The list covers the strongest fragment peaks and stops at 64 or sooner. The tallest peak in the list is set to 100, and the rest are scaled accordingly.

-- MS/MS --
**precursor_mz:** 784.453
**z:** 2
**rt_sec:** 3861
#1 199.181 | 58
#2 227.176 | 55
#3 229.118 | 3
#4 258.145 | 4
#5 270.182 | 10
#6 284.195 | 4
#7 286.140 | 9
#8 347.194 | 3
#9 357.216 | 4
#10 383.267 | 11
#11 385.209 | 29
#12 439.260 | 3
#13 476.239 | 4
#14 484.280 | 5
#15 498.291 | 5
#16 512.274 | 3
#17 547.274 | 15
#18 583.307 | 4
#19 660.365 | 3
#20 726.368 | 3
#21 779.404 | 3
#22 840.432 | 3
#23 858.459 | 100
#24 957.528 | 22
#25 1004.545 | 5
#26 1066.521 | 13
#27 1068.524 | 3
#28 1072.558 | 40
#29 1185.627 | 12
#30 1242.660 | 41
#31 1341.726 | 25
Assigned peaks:
- 347.194: y3
- 476.239: y4
- 547.274: y5
- 660.365: y6
- 858.459: y8
- 957.528: y9
- 1072.558: y10
- 1185.627: y11
- 1242.660: y12
- 1341.726: y13
- 227.176: b2
- 383.267: b4
- 258.145: y2-H2O
- 199.181: a2
- 229.118: internal LD
- 270.182: internal IVG
- 286.140: internal GLD
- 385.209: internal VGLD
- 512.274: internal PTIAE
- 583.307: internal PTIAEA
Best hit: LIVGLDVPTIAEAEK [0.99]
Formula: C71H122N16O23
Share of listed intensity explained: 90%
Bond coverage: 10 of 14
Source protein: Orotidine 5'-phosphate decarboxylase (pyrF, Q57AD4)
Taxon: Brucella abortus
Observed mass: 1566.891 Da
Residues the ladder does not order: P8-T9, A13-K15

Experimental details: Material from Brucella abortus was analysed. Conditions of this sample: strain: 104-M; material: cells. For digestion, trypsin was used. The instrument was Q Exactive.